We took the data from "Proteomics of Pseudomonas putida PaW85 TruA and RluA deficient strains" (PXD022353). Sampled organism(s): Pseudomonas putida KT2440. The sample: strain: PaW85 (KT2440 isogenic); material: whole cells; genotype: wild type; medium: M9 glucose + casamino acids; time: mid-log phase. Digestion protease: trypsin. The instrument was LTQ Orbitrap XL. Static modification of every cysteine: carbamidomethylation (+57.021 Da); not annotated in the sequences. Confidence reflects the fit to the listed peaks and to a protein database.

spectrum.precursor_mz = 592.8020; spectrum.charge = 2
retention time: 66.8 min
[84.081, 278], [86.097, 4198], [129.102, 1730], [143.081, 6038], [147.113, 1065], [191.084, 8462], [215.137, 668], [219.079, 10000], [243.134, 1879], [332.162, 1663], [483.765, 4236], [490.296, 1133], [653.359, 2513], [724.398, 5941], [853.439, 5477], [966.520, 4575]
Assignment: SMLEAYSQKK, probability 0.99
PTMs: none | Formula: C51H85N13O17S | Monoisotopic mass: 1183.5907 Da | Mass error: -1.1 ppm | Bond coverage: 6 of 9 | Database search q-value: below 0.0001 | Protein match: Aldehyde dehydrogenase (aldA, Q88K06) | Organism: Pseudomonas putida | Neutral mass: 1183.589 Da
Peak identities:
219.079  b2+
191.084  a2+
724.398  y6+
853.439  y7+
966.520  y8+
483.765  y8++
86.097  Imm-L/I
653.359  y5+
243.134  int(LE)
129.102  y1-H2O+
332.162  b3+
490.296  y4+
147.113  y1+
215.137  int(LE-CO)
84.081  Imm-K-NH3